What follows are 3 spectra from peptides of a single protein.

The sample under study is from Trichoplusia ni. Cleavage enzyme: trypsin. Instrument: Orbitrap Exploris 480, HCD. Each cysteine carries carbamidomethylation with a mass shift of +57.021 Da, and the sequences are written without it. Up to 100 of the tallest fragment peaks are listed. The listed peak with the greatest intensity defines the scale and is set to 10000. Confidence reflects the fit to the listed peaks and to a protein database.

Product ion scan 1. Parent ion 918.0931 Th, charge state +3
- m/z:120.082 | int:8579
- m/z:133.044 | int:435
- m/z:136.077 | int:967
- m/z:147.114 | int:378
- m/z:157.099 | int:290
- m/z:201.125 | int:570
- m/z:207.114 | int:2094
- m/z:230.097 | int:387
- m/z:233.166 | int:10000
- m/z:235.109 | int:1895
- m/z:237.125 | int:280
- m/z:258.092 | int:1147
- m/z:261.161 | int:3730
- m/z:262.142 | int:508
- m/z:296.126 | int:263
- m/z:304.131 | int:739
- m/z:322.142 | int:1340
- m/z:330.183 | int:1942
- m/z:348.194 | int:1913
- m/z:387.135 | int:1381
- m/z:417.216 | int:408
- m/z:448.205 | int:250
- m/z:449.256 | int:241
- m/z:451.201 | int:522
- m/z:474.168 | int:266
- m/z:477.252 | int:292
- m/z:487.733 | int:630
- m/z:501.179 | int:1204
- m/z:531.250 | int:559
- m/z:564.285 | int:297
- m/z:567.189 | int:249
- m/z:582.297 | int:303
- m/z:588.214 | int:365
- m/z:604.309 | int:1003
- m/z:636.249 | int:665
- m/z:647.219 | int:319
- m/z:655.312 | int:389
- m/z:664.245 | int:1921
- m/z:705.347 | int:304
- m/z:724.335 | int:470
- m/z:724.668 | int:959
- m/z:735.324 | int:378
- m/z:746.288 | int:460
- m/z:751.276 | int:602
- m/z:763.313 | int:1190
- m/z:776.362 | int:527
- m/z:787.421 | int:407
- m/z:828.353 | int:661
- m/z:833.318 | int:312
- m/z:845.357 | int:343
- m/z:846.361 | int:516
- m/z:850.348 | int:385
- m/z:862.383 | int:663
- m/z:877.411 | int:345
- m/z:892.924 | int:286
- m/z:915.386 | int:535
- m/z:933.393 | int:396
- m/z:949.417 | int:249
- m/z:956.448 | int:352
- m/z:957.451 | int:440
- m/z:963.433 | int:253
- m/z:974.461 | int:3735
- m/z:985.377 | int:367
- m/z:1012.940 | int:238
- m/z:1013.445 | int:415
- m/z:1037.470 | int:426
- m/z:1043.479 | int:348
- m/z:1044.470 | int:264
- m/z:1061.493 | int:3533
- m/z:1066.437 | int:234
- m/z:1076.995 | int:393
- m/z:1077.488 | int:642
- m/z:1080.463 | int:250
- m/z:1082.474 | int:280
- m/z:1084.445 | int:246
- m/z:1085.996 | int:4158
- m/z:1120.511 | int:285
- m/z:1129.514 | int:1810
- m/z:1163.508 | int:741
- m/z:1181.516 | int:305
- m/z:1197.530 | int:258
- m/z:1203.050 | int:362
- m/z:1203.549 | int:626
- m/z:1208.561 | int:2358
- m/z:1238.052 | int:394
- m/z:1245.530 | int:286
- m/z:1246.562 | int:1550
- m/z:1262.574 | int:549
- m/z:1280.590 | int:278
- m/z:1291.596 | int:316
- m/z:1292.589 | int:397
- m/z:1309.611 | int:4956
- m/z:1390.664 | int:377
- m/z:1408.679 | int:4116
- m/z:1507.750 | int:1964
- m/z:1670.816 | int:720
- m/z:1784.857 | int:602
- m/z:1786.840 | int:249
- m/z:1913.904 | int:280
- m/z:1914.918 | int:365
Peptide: FISFSPCENYVVTFSPTGDRGEDK
Reliability: near certain, 99%
Runners-up: nothing close
Peak annotations: 120.08 -> imm F, 133.04 -> imm C(cam), 136.08 -> imm Y, 147.11 -> y1, 201.13 -> internal-IS, 207.11 -> internal-SF-CO, 230.10 -> internal-PC-CO, 233.17 -> a2, 235.11 -> internal-SF, 258.09 -> internal-PC, 261.16 -> b2, 262.14 -> y2, 304.13 -> internal-SFS-H2O, 322.14 -> internal-SFS, 330.18 -> b3-H2O, 348.19 -> b3, 387.14 -> internal-PCE, 448.21 -> y4, 474.17 -> internal-SPCE, 477.25 -> b4-H2O, 487.73 -> y9(2+), 501.18 -> internal-PCEN, 531.25 -> y10(2+), 564.29 -> b5-H2O, 567.19 -> internal-CENY, 582.30 -> b5, 604.31 -> y5, 655.31 -> y12(2+), 664.25 -> internal-PCENY, 763.31 -> internal-PCENYV, 776.36 -> y7, 877.41 -> y8, 892.92 -> y16(2+), 956.45 -> y9-H2O, 957.45 -> y17(2+), 974.46 -> y9, 1037.47 -> y18(2+), 1043.48 -> y10-H2O, 1044.47 -> y10-NH3, 1061.49 -> y10, 1077.00 -> y19-H2O(2+), 1077.49 -> y19-NH3(2+), 1082.47 -> b9, 1086.00 -> y19(2+), 1120.51 -> y20-H2O(2+), 1129.51 -> y20(2+), 1203.05 -> y21(2+), 1203.55 -> y21(2+)+i, 1208.56 -> y11, 1238.05 -> y22-NH3(2+), 1245.53 -> b10, 1246.56 -> y22(2+), 1291.60 -> y12-H2O, 1292.59 -> y12-NH3, 1309.61 -> y12, 1390.66 -> y13-H2O, 1408.68 -> y13, 1507.75 -> y14, 1670.82 -> y15, 1784.86 -> y16, 1913.90 -> y17, 1914.92 -> y17+i

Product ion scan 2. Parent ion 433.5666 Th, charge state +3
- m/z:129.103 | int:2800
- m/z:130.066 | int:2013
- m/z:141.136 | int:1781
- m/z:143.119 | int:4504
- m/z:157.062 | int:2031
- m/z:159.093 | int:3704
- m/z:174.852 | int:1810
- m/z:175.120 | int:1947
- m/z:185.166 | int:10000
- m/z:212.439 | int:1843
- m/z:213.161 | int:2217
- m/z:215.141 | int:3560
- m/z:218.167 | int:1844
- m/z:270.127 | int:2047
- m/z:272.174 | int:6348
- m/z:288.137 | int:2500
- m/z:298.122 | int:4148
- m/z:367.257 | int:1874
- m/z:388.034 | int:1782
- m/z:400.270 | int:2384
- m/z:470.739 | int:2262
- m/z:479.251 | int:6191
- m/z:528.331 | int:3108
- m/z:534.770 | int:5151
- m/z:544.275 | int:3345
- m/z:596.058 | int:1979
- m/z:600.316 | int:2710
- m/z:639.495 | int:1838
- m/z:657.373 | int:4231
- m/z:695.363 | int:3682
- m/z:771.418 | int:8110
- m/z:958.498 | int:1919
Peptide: VLEWNEQKPR
Reliability: near certain, 99%
Runners-up: nothing close
Peak annotations: 159.09 -> imm W, 175.12 -> y1, 185.17 -> a2, 213.16 -> b2, 272.17 -> y2, 400.27 -> y3, 470.74 -> y7-NH3(2+), 479.25 -> y7(2+), 528.33 -> y4, 534.77 -> y8-H2O(2+), 600.32 -> y9(2+), 657.37 -> y5, 771.42 -> y6

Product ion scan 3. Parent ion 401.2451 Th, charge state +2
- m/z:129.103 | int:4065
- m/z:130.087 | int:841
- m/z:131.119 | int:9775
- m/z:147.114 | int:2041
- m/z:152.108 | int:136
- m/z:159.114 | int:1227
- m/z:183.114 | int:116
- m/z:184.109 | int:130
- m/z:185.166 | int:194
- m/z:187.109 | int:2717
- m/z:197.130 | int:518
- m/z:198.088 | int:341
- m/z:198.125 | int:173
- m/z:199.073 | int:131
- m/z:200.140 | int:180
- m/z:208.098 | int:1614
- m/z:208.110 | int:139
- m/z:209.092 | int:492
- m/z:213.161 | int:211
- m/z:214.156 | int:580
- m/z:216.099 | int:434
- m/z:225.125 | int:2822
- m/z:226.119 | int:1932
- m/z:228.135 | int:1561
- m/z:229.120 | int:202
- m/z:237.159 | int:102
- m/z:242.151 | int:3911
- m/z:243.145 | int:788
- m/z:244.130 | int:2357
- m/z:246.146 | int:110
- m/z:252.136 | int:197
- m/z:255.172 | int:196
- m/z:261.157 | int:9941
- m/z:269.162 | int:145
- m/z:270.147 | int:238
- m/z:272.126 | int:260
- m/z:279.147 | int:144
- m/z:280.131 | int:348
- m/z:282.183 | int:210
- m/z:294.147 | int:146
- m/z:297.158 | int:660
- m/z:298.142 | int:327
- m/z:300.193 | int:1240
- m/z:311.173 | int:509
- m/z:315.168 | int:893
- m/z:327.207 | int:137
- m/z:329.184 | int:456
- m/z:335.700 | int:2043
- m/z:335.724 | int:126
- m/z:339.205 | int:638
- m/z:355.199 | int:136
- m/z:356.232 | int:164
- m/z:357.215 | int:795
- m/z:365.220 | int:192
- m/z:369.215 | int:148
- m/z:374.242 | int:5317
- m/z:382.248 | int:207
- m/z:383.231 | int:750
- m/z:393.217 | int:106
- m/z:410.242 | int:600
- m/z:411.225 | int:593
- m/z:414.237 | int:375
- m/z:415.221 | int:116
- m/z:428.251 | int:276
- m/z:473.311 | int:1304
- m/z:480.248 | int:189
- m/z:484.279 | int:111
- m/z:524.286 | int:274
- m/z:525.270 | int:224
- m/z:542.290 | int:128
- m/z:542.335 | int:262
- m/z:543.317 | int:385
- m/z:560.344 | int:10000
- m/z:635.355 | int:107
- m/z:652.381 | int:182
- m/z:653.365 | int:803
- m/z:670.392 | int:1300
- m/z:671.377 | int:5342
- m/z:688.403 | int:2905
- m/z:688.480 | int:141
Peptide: LQSVINK
Reliability: near certain, 99%
Runners-up: nothing close
Peak annotations: 129.10 -> y1-H2O, 130.09 -> y1-NH3, 147.11 -> y1, 159.11 -> internal-SV-CO, 185.17 -> internal-VI-CO, 187.11 -> internal-SV, 198.09 -> internal-QS-H2O, 200.14 -> internal-IN-CO, 213.16 -> internal-VI, 214.16 -> a2, 216.10 -> internal-QS, 225.13 -> b2-NH3, 228.14 -> internal-IN, 237.16 -> y4(2+), 242.15 -> b2, 243.15 -> y2-H2O, 244.13 -> y2-NH3, 261.16 -> y2, 282.18 -> internal-SVI-H2O, 297.16 -> internal-QSV-H2O, 300.19 -> internal-SVI, 311.17 -> b3-H2O, 315.17 -> internal-QSV, 327.21 -> internal-VIN, 329.18 -> b3, 335.70 -> y6-H2O(2+), 356.23 -> y3-H2O, 357.22 -> y3-NH3, 374.24 -> y3, 410.24 -> b4-H2O, 411.23 -> b4-NH3, 414.24 -> internal-SVIN, 428.25 -> b4, 473.31 -> y4, 542.34 -> y5-H2O, 543.32 -> y5-NH3, 560.34 -> y5, 670.39 -> y6-H2O, 671.38 -> y6-NH3, 688.40 -> y6

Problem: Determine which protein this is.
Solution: Eukaryotic translation initiation factor 3 subunit B (LOC113494682, A0A7E5VL21).

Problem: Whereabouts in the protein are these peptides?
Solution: LQSVINK (79-85), FISFSPCENYVVTFSPTGDRGEDK (255-278), VLEWNEQKPR (650-659).

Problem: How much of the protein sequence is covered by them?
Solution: They cover 41 of 696 residues (6%).